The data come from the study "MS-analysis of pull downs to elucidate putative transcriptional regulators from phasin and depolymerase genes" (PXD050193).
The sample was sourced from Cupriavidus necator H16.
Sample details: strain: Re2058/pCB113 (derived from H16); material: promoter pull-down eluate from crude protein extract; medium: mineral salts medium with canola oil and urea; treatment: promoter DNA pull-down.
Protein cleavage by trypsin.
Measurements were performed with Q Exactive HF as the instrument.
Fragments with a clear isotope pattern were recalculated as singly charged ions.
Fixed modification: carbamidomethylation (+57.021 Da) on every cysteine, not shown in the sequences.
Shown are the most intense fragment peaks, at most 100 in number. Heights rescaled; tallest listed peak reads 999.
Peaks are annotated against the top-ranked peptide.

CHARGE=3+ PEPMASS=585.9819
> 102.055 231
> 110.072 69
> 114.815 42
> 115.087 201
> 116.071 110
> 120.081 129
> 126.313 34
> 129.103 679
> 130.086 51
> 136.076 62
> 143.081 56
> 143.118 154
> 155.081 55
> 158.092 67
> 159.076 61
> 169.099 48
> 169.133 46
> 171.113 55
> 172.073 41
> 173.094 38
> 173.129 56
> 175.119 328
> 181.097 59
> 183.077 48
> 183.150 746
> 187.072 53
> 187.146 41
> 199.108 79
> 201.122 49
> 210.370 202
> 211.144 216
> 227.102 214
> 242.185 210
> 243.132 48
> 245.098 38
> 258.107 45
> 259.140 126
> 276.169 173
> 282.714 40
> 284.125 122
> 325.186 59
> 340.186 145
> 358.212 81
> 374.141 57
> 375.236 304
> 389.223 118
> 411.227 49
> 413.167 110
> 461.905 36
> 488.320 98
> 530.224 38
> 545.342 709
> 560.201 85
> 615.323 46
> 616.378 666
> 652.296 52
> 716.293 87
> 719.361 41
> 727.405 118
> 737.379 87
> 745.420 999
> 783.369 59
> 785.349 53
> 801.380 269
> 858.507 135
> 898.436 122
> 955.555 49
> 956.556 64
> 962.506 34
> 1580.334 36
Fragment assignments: 102.06 imm E, 143.12 int GI-CO, 158.09 y1-NH3, 159.08 int EG-CO, 171.11 int GI, 173.13 int VT-CO, 175.12 y1, 183.15 int PI-CO, 187.07 int EG, 199.11 int PE-CO, 201.12 int VT, 211.14 int PI, 227.10 int PE, 242.19 b2, 243.13 int IE, 245.10 int M[Oxidation]P, 258.11 int EAG, 259.14 y2-NH3, 276.17 y2, 284.13 int PEG, 340.19 int EPI, 358.21 y3-NH3, 374.14 int M[Oxidation]PE, 375.24 y3, 389.22 b3, 411.23 int PIEA, 413.17 int PEGE, 488.32 y4, 545.34 y5, 615.32 b5, 616.38 y6, 727.41 y7-H2O, 737.38 b7-CH4SO, 745.42 y7, 783.37 b7-H2O, 801.38 b7, 858.51 y8, 898.44 b8, 955.56 y9
Putative peptide: LKM[Oxidation]PEGEPIEAGIVTR, 99%
PTMs: oxidation on M3
Elemental formula: C76H130N20O25S
Monoisotopic mass: 1754.9237 Da
Mass error: +0.1 ppm
Matched intensity: 73%
Cleavages seen: 12 of 15
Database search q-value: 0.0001
Source protein: Protein translocase subunit SecA (secA, Q0K6N3)
Residues: 620-635
Taxon: Cupriavidus necator